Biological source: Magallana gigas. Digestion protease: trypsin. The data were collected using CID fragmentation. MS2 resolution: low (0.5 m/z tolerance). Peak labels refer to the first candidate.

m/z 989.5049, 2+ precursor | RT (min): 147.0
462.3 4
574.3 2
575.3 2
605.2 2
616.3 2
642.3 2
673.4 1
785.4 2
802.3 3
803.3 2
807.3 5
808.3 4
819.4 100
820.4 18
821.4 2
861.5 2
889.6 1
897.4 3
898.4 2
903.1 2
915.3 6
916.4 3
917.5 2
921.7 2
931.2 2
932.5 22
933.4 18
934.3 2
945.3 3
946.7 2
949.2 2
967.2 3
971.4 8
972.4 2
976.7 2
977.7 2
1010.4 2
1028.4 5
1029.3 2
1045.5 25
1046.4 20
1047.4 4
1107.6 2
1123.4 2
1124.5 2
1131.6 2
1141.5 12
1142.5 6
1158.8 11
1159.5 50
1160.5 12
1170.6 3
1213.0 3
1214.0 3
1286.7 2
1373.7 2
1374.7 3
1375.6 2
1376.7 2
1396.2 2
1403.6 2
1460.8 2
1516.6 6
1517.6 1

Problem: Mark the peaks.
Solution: y4 462.3 | b8-H2O 802.3 | y7 819.4 | b9-H2O 915.3 | y8 932.5 | b10-H2O 1028.4 | y9 1045.5 | b11-H2O 1141.5 | y10 1158.8 | b11 1159.5 | b11 iso1 1160.5 | y12 1373.7 | b13 1403.6 | b14 1516.6 | b14 iso1 1517.6

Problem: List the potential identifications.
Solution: SGEEDSSQILIPFISEVK
Match probability: 99%

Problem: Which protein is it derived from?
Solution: Phosphofurin acidic cluster sorting protein 2 (A0A8W8IEZ0), residues 596 to 613 (not unique: other genes encoding it, 1).

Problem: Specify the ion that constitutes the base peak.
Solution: The ion at m/z 819.4 is y7, corresponding to the last 7 residues (PFISEVK), charge 1+.

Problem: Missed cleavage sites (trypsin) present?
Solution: There are none.